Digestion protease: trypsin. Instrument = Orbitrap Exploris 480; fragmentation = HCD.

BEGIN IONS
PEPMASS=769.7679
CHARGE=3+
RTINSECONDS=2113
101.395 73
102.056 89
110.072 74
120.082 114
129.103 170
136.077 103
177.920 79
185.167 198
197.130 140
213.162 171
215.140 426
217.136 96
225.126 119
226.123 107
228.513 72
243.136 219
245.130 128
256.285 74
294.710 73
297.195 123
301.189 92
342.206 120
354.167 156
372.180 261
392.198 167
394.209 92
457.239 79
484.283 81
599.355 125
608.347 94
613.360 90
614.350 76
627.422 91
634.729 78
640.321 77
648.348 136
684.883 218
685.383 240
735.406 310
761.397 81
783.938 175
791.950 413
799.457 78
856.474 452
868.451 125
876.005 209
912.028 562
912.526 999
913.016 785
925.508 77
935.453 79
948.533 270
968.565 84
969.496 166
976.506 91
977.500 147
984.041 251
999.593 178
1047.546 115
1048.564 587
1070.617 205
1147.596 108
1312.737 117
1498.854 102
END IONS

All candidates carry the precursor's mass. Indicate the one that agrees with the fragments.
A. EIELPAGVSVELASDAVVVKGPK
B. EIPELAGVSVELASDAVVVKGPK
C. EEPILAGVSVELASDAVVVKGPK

Option A, EIELPAGVSVELASDAVVVKGPK. The counts of b and y ions that match are 12 for A, 9 for B and 8 for C.

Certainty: near certain
Ions assigned:
- 102.056: a1
- 129.103: y1-H2O
- 215.140: y4 2+
- 225.126: b2-H2O
- 243.136: b2
- 301.189: y3
- 342.206: VEL internal
- 354.167: b3-H2O
- 372.180: b3
- 627.422: y6
- 799.457: y16 2+
- 912.028: y19 2+
- 912.526: y19 2+ iso1
- 968.565: y20 2+
- 999.593: y10
- 1070.617: y11
- 1312.737: y13
- 1498.854: y15